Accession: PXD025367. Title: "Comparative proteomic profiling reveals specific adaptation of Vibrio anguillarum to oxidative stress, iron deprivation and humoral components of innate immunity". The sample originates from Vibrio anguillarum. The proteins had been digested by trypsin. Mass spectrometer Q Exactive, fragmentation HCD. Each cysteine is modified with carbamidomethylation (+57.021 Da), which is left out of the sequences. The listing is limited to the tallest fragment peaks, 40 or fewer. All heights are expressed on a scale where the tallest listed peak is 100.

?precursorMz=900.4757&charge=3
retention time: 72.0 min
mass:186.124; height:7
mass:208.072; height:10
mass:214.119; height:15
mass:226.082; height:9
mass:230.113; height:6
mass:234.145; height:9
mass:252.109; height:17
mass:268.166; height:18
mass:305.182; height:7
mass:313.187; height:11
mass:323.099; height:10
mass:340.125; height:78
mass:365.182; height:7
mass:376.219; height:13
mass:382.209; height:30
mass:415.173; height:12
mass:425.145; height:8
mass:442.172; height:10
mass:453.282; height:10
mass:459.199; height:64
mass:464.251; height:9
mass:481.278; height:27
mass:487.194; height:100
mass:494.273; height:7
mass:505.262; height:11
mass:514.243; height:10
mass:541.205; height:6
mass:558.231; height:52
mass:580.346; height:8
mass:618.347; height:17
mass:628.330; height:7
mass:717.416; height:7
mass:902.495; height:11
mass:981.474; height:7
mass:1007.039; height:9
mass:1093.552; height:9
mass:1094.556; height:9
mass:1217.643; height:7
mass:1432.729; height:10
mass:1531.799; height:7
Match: QNNFALPAVNVVNTDSINAVLEAASK
Conf.: 90%
Modified residues: none
Formula: C117H191N33O40
Calculated mass: 2698.3926 Da
Explained intensity: 67%
From protein: Fructose-bisphosphate aldolase (fbaA, A0A191W1B9)
Protein positions: 27-52
Protein's organism: Vibrio anguillarum
Neutral mass: 2698.405 Da
Stretches of unproven order: Q1-V11, N13-T14, D15-I17, N18-A19, S25-K26
Identified fragments:
m/z 487.194: b4-NH3
m/z 340.125: b3-NH3
m/z 558.231: b5-NH3
m/z 382.209: PAVN internal
m/z 481.278: PAVNV internal
m/z 268.166: PAV internal
m/z 618.347: y6
m/z 214.119: VN internal
m/z 376.219: y4
m/z 313.187: VNV internal
m/z 902.495: y9
m/z 505.262: y5
m/z 1432.729: y14
m/z 234.145: y2
m/z 226.082: b2-NH3
m/z 580.346: PAVNVV internal
m/z 1531.799: y15
m/z 305.182: y3
m/z 186.124: VN-CO internal
m/z 1217.643: y12
m/z 717.416: y7
m/z 230.113: AAS internal